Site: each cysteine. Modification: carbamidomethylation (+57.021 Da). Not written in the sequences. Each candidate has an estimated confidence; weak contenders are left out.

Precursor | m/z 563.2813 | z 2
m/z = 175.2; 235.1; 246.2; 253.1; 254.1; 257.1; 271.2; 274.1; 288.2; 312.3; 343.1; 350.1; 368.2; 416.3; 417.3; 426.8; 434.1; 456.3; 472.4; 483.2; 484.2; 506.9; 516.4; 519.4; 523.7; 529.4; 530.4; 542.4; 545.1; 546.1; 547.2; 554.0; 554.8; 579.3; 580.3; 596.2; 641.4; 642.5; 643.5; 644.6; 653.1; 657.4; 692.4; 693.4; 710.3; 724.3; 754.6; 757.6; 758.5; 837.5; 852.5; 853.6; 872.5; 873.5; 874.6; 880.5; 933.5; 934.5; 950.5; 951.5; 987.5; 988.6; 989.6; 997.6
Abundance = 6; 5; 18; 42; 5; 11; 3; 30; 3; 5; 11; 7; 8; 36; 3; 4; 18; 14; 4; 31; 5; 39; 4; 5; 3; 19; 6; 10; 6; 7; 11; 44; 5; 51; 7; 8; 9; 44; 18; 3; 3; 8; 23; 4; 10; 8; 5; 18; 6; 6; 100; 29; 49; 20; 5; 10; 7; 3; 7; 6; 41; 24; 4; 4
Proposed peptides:
  LCCIYGLAR | 99%
Chemical formula: C48H80N14O13S2
Bond coverage: 7 of 8
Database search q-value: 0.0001
Protein match: Uncharacterized protein (Tb06.26G9.580, Q587C2)
Position in protein: 166-174
Precursor neutral mass: 1124.548 Da
Stretches of unproven order: G6-L7
What each peak is: {"y1": 175.2, "y2": 246.2, "y4": 416.3, "y5": 579.3, "y6": 692.4, "y7": 852.5, "y7²⁺": 426.8, "y8²⁺": 506.9, "b2": 274.1, "b3": 434.1, "b4": 547.2, "b5": 710.3, "b7": 880.5, "b8": 951.5, "b2-NH3": 257.1, "b8-H2O": 933.5, "prec-H2O²⁺": 554.0, "y4+i": 417.3, "y5+i": 580.3, "y6+i": 693.4, "y7+i": 853.6, "b8-H2O+i": 934.5}

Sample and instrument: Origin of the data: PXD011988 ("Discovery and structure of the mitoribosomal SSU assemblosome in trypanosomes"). Biological source: Trypanosoma brucei brucei TREU927. Experimental condition: strain: TREU927; material: affinity-purified mitoribosomal small subunit assembly intermediate. The proteins were cleaved with trypsin. Spectra from LTQ Orbitrap Elite. Fragments were measured at unit resolution, so match them within 0.5 m/z.